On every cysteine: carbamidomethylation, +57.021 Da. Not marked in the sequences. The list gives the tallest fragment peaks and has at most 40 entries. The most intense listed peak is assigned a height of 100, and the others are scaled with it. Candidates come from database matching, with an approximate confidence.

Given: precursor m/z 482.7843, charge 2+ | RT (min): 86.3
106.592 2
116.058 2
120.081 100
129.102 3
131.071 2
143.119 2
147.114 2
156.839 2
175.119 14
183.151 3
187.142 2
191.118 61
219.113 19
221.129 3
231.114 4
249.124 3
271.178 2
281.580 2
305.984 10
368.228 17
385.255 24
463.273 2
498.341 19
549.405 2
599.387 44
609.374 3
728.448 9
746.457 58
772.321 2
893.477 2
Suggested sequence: AFFTLPLR
Match probability: 99%
Modified residues: none; Formula: C48H73N11O10; Share of listed intensity explained: 89%; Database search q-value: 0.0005; Protein: CRISPR-associated Cas3 family helicase (CD630_29780, Q184G8); Organism: Clostridioides difficile; Precursor neutral mass: 963.554 Da
Annotated peaks:
| m/z | ion |
|---|---|
| 175.119 | y1 |
| 385.255 | y3 |
| 498.341 | y4 |
| 599.387 | y5 |
| 746.457 | y6 |
| 219.113 | b2 |
| 271.178 | y2-NH3 |
| 368.228 | y3-NH3 |
| 728.448 | y6-H2O |
| 191.118 | a2 |
| 221.129 | FT-CO internal |
| 231.114 | FT-H2O internal |
| 249.124 | FT internal |
| 120.081 | F immonium |

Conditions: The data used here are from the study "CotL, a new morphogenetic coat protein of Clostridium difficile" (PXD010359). The analysed material came from Clostridioides difficile 630. Experimental condition: strain: 630; material: spores; extract: total spore proteins, urea 8 M. The sample was digested using trypsin. Instrument: Q Exactive HF, HCD.